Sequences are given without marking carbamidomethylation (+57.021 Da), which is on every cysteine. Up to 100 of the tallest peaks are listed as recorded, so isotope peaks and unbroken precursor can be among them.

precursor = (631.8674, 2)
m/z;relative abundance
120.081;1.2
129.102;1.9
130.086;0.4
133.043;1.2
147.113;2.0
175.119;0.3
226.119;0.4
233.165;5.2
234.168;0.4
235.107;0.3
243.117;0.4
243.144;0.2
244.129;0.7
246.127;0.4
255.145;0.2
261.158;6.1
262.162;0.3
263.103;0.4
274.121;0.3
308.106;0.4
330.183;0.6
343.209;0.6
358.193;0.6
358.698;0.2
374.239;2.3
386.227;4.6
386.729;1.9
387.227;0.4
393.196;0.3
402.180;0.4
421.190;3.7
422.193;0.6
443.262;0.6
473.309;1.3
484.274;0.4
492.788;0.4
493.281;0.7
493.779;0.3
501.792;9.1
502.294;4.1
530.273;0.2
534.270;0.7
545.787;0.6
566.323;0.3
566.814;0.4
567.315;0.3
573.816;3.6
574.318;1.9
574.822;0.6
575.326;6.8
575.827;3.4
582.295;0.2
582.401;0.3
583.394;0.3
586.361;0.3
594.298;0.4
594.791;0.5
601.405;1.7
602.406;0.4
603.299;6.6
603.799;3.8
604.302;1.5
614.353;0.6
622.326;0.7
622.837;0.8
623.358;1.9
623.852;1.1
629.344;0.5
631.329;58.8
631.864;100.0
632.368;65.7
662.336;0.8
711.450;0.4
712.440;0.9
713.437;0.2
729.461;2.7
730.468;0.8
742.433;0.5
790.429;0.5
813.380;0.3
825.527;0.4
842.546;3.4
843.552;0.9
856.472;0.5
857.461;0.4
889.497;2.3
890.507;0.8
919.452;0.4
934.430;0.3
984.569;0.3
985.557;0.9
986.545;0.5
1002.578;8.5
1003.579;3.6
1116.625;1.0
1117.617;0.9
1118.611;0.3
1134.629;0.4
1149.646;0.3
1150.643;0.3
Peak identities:
ion	m/z
F immonium	120.08
y(1)-H2O	129.10
y(1)-NH3	130.09
C(cam) immonium	133.04
y(1)	147.11
a(2)	233.17
a(2) iso1	234.17
y(2)-H2O	243.14
y(2)-NH3	244.13
internal-CL-CO	246.13
b(2)	261.16
b(2) iso1	262.16
internal-CL	274.12
internal-FC	308.11
y(3)	374.24
a(3)	393.20
internal-CLQ	402.18
b(3)	421.19
b(3) iso1	422.19
y(4)	473.31
b(8)-H2O^2	492.79
b(8)-NH3^2	493.28
b(8)-NH3^2 iso1	493.78
b(8)^2	501.79
b(8)^2 iso1	502.29
internal-CLQK	530.27
b(4)	534.27
y(9)-NH3^2	566.81
y(9)-NH3^2 iso1	567.32
y(9)^2	575.33
y(9)^2 iso1	575.83
y(5)	601.41
y(5) iso1	602.41
parent-NH3^2	623.36
parent^2	631.86
parent^2 iso1	632.37
b(5)	662.34
y(6)-NH3	712.44
y(6)	729.46
y(6) iso1	730.47
b(6)	790.43
y(7)-NH3	825.53
y(7)	842.55
y(7) iso1	843.55
b(7)	889.50
b(7) iso1	890.51
b(8)-H2O	984.57
b(8)-NH3	985.56
b(8)	1002.58
b(8) iso1	1003.58
b(9)	1116.63
y(9)	1149.65
y(9) iso1	1150.64
What it could be:
- LFCLQKVLNK	confident, 99%
PTMs: only the fixed ones | Molecular formula: C58H99N15O14S | Monoisotopic mass: 1261.7217 Da | Share of listed intensity explained: 72% | Observed mass: 1261.720 Da | Stretches of unproven order: none

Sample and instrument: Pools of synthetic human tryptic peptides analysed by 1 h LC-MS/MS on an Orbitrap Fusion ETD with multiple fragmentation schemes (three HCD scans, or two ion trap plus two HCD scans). Experimental condition: run type: standard. Which fragmentation method? HCD. No biological sample was used; the peptides were synthesised.